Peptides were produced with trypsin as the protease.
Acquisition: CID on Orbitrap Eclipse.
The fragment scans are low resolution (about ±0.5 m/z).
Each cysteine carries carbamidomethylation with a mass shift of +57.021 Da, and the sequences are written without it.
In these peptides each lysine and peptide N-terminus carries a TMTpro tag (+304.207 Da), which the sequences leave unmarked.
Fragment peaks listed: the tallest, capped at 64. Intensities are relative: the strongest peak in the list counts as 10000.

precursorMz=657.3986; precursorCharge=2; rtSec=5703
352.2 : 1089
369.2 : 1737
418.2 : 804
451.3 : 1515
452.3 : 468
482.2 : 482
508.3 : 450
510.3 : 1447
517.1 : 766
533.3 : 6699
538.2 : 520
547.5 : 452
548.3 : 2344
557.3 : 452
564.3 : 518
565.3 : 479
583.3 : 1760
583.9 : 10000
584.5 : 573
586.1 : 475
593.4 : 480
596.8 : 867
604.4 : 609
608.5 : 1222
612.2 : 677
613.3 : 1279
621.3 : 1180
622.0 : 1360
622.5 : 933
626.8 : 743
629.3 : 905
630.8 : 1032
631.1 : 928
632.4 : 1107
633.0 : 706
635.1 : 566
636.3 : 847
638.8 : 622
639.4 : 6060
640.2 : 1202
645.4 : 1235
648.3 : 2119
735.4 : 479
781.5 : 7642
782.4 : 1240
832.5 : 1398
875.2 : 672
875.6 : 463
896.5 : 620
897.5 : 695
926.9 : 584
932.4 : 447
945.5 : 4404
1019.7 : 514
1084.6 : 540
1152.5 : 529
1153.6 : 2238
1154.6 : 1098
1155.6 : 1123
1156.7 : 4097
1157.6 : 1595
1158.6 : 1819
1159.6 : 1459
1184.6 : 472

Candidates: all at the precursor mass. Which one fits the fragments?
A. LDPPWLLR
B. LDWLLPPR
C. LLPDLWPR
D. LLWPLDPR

The peptide is LDWLLPPR (B).

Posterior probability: 98%
Peaks accounted for: 781.5: y6, 533.3: b2, 945.5: b5, 648.3: p-H2O 2+, 369.2: y3, 832.5: b4, 782.4: y6 M+1, 352.2: y3-NH3, 418.2: b1, 896.5: y7, 482.2: y4